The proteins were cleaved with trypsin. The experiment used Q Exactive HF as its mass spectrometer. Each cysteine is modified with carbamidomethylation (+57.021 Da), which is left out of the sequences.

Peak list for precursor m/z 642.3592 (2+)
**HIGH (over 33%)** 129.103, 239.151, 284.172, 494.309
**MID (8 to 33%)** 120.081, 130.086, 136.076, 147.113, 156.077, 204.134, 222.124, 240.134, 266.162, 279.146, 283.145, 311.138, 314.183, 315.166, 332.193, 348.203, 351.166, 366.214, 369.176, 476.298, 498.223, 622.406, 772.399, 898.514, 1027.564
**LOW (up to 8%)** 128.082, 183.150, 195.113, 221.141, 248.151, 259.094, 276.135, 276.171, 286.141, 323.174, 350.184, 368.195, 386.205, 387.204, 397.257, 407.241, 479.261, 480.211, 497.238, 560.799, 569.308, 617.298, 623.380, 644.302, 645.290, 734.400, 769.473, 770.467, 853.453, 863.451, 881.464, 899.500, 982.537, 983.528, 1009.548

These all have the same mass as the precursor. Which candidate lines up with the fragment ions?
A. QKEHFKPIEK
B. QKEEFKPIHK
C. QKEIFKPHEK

Answer: B (QKEEFKPIHK). The number of matched b and y ions is 5 for A, 10 for B and 5 for C.

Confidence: 0.99
Ion assignments: y1 (147.113), y2 (284.172), y3 (397.257), y4 (494.309), y5 (622.406), y6 (769.473), y7 (898.514), y8 (1027.564), b3 (386.205), b9^2 (569.308), y1-18 (129.103), y1-17 (130.086), y2-18 (266.162), y4-18 (476.298), y8-18 (1009.548), b2-18 (239.151), b2-17 (240.134), b3-18 (368.195), b3-17 (369.176), b4-18 (497.238), b4-17 (498.223), b5-18 (644.302), b5-17 (645.290), b6-18 (772.399), b8-18 (982.537), b8-17 (983.528), b9-17^2 (560.799), internal EE (259.094), internal FK (276.171), internal PIH (348.203), imm F (120.081)